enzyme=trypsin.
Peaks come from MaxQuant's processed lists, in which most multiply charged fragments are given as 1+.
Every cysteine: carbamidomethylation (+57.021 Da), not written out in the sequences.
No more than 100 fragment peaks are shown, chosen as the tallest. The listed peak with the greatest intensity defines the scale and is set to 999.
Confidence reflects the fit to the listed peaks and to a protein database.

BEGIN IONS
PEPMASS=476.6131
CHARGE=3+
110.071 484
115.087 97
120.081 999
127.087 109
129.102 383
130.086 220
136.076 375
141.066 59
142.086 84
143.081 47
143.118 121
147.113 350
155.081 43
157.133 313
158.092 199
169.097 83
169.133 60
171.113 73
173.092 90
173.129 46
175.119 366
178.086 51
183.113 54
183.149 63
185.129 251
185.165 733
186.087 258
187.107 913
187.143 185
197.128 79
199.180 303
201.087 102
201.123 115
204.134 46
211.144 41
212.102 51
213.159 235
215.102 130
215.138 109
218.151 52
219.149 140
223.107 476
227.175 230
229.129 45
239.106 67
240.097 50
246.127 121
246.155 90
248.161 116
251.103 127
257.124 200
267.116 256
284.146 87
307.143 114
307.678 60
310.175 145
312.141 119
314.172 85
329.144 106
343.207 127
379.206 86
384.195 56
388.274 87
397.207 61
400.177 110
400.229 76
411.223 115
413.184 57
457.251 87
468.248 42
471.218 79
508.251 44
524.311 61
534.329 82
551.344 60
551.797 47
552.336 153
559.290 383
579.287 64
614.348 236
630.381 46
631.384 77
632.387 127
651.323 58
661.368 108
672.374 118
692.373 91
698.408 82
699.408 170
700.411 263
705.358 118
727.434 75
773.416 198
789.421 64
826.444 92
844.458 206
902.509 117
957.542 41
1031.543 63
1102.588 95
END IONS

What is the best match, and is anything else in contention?
IVIAELQHITYK
Match confidence: 99%

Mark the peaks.
110.071 (imm H), 129.102 (y1-H2O), 130.086 (y1-NH3), 136.076 (imm Y), 147.113 (y1), 185.165 (a2), 213.159 (b2), 310.175 (y2), 314.172 (internal-IAE), 379.206 (internal-LQH), 411.223 (y3), 508.251 (internal-ELQH), 524.311 (y4), 551.797 (y9(2+)), 661.368 (y5), 789.421 (y6), 902.509 (y7), 1031.543 (y8), 1102.588 (y9)